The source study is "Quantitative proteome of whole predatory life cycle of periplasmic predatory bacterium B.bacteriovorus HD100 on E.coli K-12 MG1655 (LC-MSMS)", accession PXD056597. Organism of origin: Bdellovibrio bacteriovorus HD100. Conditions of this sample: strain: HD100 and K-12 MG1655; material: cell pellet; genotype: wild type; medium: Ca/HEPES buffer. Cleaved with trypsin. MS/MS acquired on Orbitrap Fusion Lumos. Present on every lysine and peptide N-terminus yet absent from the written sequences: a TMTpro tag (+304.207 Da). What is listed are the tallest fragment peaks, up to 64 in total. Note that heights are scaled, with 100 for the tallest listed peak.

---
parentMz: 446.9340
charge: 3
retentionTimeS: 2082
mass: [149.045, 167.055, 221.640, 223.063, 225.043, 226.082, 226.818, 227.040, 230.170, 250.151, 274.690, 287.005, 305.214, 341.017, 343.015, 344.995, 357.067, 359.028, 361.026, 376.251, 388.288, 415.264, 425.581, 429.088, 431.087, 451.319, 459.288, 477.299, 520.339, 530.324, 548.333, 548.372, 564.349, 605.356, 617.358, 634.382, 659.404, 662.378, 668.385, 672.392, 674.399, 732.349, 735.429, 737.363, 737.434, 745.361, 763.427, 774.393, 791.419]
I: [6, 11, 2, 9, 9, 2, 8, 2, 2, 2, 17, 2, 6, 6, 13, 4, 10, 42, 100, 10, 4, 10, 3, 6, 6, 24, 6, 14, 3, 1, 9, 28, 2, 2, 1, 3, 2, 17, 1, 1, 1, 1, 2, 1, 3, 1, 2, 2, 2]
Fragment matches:
y1 +K	451.319
y2 +P	548.372
y2++	274.690
b1 +A	376.251
b2 +T	477.299
b3 +A	548.333
b4 +N	662.378
b5 +E	791.419
y3-H2O	659.404
b2-H2O	459.288
b3-H2O	530.324
b5-NH3	774.393
a3	520.339
a4	634.382
a5	763.427
cleaved tag	305.214
Possible identities:
#1 ATANEPK [secure, 99%]
Elemental formula: C46[13C]14H101N11[15N]4O18 | Calculated mass: 1337.7800 Da | Error: +0.1 ppm | Explained intensity: 35% | Source protein: histidine kinase (ntrY, Q6MIW0) | Residues: 710-716 | Precursor neutral mass: 1337.780 Da | Residues whose order the peaks leave open: none